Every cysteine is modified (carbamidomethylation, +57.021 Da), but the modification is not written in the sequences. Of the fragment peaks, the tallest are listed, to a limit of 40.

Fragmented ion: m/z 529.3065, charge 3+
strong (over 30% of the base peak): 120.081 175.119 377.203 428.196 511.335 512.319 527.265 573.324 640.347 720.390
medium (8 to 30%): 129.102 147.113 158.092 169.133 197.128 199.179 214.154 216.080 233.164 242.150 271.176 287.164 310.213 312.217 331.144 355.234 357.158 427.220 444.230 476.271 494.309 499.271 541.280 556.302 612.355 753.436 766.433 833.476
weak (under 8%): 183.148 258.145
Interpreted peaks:
147.11,y1 +K
377.20,y3 +TE
476.27,y4 +V
573.32,y5 +P
287.16,y5^2
720.39,y6 +F
833.48,y7 +L
197.13,b2 +PV
357.16,b3 +C
428.20,b4 +A
527.27,b5 +V
640.35,b6 +L
753.44,b7 +L
129.10,y1-18
258.15,y2-18
556.30,y5-17
169.13,a2
499.27,a5
612.36,a6
331.14,internal-VCA
427.22,internal-PVTE
444.23,internal-CAVL
120.08,immonium F
Peptide: PVCAVLLLFPVTEK
Chance of being right: 99%
Alternatives: none
Formula: C75H124N16O19S
Theoretical neutral mass: 1584.8949 Da
Precursor mass error: +1.7 ppm
Neutral mass: 1584.898 Da
Residues whose order the peaks leave open: P1-V2, T12-E13

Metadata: The sample originates from Xenopus tropicalis. Conditions of this sample: material: whole embryo lysate, soluble fraction; genotype: mink1 crispant; treatment: Cas9 with mink1 sgRNA injection; time: stage 12. MS/MS acquired on LTQ Orbitrap Elite.